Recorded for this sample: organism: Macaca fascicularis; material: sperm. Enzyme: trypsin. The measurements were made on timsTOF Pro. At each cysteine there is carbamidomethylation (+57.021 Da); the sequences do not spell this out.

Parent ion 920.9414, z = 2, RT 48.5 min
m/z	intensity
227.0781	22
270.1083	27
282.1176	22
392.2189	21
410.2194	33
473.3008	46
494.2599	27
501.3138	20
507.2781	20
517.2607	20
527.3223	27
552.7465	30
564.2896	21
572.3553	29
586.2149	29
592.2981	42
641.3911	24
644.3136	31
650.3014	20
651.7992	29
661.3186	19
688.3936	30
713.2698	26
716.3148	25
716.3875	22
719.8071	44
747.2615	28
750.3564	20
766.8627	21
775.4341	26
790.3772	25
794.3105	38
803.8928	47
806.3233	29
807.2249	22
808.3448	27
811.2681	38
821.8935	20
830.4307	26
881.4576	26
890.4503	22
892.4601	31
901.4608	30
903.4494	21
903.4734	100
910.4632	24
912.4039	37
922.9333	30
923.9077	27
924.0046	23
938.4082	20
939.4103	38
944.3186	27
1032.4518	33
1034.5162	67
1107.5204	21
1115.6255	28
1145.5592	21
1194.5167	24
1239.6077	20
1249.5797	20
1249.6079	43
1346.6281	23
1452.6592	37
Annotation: y4 = 473.3008, y8 = 903.4734, y9 +M = 1034.5162, y11 +SQ = 1249.6079, b5 = 592.2981, y10-NH3 = 1145.5592, b6-H2O = 661.3186
Putative IDs: {"ILYDSSQMESDVNVLK": "90%"}
Theoretical neutral mass: 1839.8924 Da
Intensity explained: 18%
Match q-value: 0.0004
Observed mass: 1839.868 Da